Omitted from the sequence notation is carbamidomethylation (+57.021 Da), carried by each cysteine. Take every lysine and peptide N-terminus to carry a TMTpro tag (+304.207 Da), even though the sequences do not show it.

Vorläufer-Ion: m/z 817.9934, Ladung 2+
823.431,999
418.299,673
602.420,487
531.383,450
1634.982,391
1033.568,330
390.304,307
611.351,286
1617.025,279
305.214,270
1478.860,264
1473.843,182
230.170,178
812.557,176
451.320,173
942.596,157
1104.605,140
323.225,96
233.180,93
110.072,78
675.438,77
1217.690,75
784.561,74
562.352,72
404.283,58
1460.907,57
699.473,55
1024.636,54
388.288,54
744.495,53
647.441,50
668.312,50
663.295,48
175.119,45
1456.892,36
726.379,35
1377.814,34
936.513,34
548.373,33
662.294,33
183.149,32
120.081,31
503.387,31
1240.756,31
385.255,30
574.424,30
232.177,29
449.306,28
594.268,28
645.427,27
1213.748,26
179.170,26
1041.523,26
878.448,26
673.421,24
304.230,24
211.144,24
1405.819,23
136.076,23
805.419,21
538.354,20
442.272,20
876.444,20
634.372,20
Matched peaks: 451.320 (y1); 611.351 (y2); 726.379 (y3); 823.431 (y4); 936.513 (y5); 1033.568 (y6); 1104.605 (y7); 1217.690 (y8); 418.299 (b1); 531.383 (b2); 602.420 (b3); 699.473 (b4); 812.557 (b5); 1024.636 (b7); 805.419 (y4-H2O); 390.304 (a1); 503.387 (a2); 574.424 (a3); 784.561 (a5); 1634.982 (p); 183.149 (internal PI-CO); 211.144 (internal PI); 305.214 (tag ion)
Candidate sequences:
1. IIAPIPDCK - 0.99
Chemical formula: C62[13C]14H129N13[15N]4O19S
Calculated monoisotopic mass: 1633.9722 Da
Matched intensity: 67%
Bond coverage: 8 of 8
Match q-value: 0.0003
Precursor neutral mass: 1633.972 Da

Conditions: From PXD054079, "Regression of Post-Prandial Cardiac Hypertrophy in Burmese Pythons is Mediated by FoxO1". organism=Python bivittatus. Sample details: material: heart ventricle tissue; mixed: pooled feeding timepoints (TMT multiplex). Cleavage enzyme: trypsin. Spectra were acquired on Q Exactive HF-X. Fragment m/z values are singly charged equivalents where a charge could be assigned, and as recorded otherwise.